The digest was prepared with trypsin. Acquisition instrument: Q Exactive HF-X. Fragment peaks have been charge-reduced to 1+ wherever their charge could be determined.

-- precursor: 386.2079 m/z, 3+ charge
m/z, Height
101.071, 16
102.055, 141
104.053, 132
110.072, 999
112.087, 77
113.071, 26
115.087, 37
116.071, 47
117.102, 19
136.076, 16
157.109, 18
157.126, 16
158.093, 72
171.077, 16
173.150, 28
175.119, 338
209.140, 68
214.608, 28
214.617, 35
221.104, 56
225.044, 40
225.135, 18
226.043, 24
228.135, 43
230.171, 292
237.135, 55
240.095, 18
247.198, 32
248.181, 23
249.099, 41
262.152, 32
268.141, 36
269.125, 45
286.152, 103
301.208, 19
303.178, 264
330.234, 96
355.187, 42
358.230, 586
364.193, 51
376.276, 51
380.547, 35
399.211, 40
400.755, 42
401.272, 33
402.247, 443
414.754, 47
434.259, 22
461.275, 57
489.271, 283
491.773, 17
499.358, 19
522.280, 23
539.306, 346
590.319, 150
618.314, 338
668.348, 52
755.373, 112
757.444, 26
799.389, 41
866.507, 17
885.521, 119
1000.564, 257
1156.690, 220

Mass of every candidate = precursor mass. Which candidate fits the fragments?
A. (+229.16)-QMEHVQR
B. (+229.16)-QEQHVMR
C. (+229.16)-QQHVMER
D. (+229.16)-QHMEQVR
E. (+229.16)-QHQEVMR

A

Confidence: 0.99
Fragment matches: y1 175.119, y2 303.178, y3 402.247, y4 539.306, y5 668.348, y6 799.389, b1 358.230, b2 489.271, b3 618.314, b4 755.373, y1-H2O 157.109, y1-NH3 158.093, y2-NH3 286.152, y4-NH3 522.280, a1 330.234, a2 461.275, a3 590.319, internal HV-CO 209.140, internal VQ 228.135, internal HV 237.135, imm(Q) 101.071, imm(E) 102.055, imm(M) 104.053, imm(H) 110.072, imm(R-NH3) 112.087, tag ion 230.171